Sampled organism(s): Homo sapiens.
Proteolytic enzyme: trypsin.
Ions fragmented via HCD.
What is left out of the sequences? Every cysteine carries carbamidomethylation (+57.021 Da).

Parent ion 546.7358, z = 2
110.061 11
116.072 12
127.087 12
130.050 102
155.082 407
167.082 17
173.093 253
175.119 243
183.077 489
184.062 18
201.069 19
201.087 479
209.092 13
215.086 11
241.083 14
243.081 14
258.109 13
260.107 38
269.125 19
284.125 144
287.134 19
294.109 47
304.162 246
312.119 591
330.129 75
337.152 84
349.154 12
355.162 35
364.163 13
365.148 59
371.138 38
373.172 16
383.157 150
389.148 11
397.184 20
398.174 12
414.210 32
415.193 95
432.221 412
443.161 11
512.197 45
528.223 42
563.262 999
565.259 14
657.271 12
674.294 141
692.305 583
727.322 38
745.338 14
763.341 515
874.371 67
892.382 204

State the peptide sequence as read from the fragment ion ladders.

Charge 2+ and m/z 546.7358 put the neutral mass of the precursor at 1091.457 Da.

y-ion ladder, read starting at the C-terminus, from H2O plus a proton (19.018):
y1 175.119: +156.101 = R
y2 304.162: +129.043 = E
y3 432.221: +128.059 = Q
y4 563.262: +131.041 = M
y5 692.305: +129.043 = E
y6 763.341: +71.036 = A
y7 892.382: +129.041 = E
From: last y ion; to: whole peptide (MH+); difference: 200.08 = possibly A + E

Reading the b ions from the N-terminus, with a proton (1.007) as the start:
b2 201.087: +200.080 = possibly A + E
b3 330.129: +129.042 = E

From these steps alone: <gap 200.080>EAEMQER.

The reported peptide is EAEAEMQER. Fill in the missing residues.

The gap of 200.080 is EA, calculated 200.080.
Peptide mass: 1091.455 Da (calculated).

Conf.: confident, 99%
Identified fragments:
y1 175.119
y2 304.162
y3 432.221
y4 563.262
y5 692.305
y6 763.341
y7 892.382
b2 201.087
b3 330.129
y2-NH3 287.134
y3-H2O 414.210
y3-NH3 415.193
y5-H2O 674.294
y6-H2O 745.338
y6-H2O++ 373.172
y7-H2O 874.371
b2-H2O 183.077
b3-H2O 312.119
b4-H2O 383.157
b5-H2O 512.197
a2 173.093
internal QE 258.109
internal MQ 260.107
internal EMQ-H2O 371.138
internal EMQ 389.148